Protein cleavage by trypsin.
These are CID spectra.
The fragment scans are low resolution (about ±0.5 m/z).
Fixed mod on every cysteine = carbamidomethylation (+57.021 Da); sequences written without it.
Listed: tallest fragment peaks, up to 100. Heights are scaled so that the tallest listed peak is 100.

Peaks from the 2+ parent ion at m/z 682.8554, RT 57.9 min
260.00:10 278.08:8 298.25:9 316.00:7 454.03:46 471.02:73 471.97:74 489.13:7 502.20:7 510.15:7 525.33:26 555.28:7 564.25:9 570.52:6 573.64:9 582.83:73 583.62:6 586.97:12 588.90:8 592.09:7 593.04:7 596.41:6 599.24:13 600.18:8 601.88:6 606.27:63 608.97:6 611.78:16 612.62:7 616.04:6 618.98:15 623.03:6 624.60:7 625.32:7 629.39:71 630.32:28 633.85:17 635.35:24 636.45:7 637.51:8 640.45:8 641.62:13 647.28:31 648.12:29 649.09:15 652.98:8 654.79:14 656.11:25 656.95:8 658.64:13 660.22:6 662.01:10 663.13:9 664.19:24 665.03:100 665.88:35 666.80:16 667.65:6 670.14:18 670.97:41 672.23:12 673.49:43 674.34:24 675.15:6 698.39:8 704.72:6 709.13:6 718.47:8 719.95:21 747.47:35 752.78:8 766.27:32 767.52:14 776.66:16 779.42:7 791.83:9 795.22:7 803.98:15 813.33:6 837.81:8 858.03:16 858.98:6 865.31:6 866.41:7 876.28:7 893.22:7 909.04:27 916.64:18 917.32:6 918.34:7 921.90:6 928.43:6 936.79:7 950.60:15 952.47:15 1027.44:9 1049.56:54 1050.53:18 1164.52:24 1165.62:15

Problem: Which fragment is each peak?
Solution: b3 at 316.00, y9(2+) at 525.33, y4 at 564.25, y10(2+) at 582.83, b6 at 599.24, precursor-H2O(2+) at 673.49, y6 at 766.27, y7 at 865.31, y8 at 952.47, b10 at 1027.44, y9 at 1049.56, y9 13C at 1050.53, y10 at 1164.52, y10 13C at 1165.62

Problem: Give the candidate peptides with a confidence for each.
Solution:
1. VTDPSVSDLLYR 99%

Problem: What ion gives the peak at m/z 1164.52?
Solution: The peak at m/z 1164.52 is assigned to y10, which represents the last 10 residues (DPSVSDLLYR), charge 1+.